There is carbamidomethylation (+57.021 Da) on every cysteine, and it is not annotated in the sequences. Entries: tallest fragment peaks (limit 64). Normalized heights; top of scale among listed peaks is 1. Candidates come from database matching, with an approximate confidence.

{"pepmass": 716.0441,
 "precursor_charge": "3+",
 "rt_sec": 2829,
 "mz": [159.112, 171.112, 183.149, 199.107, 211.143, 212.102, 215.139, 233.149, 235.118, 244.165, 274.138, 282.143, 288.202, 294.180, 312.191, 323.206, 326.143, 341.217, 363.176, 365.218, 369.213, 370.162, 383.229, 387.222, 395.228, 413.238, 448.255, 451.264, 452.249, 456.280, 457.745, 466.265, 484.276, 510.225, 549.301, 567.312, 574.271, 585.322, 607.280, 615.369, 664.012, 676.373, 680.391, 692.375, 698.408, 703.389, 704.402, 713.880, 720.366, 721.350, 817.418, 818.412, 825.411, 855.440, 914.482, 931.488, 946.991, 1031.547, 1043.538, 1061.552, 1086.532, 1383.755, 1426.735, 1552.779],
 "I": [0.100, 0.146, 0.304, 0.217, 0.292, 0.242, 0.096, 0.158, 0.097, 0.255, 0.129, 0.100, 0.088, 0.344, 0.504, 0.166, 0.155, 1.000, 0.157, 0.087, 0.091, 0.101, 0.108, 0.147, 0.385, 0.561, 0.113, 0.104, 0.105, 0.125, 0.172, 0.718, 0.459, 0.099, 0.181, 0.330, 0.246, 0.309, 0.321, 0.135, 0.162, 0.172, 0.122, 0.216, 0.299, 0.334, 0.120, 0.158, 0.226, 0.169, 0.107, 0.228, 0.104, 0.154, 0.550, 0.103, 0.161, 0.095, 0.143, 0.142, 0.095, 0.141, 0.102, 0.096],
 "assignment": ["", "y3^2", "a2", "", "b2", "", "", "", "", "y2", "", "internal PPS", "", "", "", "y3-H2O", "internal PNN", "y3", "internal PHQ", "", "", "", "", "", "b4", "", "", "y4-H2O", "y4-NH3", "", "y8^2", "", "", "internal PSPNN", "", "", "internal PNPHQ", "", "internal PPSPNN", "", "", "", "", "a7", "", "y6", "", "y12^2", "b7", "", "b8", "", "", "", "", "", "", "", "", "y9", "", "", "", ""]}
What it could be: {"LPPSPNNPPK(carb)FPNPHQPPK": "fairly confident"}
Precursor error: -0.7 ppm
Matched intensity: 38%
Bonds covered: 9 of 18
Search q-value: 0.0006
Order not shown by the fragments: L1-P2, P3-S4, P5-N7, P9-K10, P12-N13, P14-Q16, P18-K19

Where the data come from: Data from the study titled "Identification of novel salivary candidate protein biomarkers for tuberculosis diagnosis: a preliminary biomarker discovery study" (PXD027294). The sample is from Homo sapiens. Experimental condition: material: saliva. Digestion enzyme: trypsin. The mass spectrometer used was Q Exactive, with HCD as the fragmentation method.